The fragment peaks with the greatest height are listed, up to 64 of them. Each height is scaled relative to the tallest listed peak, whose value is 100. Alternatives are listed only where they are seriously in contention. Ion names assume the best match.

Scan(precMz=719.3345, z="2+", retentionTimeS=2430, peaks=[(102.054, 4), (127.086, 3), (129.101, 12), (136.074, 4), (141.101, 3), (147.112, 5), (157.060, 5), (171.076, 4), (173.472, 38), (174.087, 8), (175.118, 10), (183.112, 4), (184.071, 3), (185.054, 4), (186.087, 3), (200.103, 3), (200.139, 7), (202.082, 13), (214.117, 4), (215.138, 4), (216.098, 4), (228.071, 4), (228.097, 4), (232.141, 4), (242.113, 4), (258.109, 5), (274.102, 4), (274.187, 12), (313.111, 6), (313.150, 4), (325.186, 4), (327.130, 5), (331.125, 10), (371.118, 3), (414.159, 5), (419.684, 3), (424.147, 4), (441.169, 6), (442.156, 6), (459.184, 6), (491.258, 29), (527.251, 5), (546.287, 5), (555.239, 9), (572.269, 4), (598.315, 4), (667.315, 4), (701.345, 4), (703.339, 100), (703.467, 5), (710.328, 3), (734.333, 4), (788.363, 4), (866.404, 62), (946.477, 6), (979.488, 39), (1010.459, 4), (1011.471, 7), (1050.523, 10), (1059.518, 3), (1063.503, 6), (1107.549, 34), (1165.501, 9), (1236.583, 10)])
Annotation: 175.118 y1 +R | 232.141 y2 +G | 491.258 y5 +GTT | 703.339 y7 +PD | 866.404 y8 +Y | 979.488 y9 +L | 1050.523 y10 +A | 1107.549 y11 +G | 1236.583 y12 +E | 202.082 b2 +NS | 331.125 b3 +E | 459.184 b5 +GA | 572.269 b6 +L | 184.071 b2-H2O | 185.054 b2-NH3 | 313.111 b3-H2O | 371.118 b4-NH3 | 441.169 b5-H2O | 442.156 b5-NH3 | 555.239 b6-NH3 | 174.087 a2 | 710.328 p-H2O 2+ | 258.109 int(EGA) | 274.102 int(SEG) | 102.054 imm. E | 136.074 imm. Y
Possible sequences:
1. NSEGALYPDGTTGR	99%
Formula: C59H92N18O24
Precursor error: +0.9 ppm
Explained intensity: 64%
Cleavages seen: 9 of 13

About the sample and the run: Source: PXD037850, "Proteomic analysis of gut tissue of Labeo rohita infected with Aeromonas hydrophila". In terms of species, the sample is from Labeo rohita. Experimental condition: material: intestine tissue; treatment: vehicle (PBS injection); time: 48 hours post infection. The peptides result from digestion with trypsin. The measurements used Orbitrap Fusion as the mass spectrometer and HCD for fragmentation.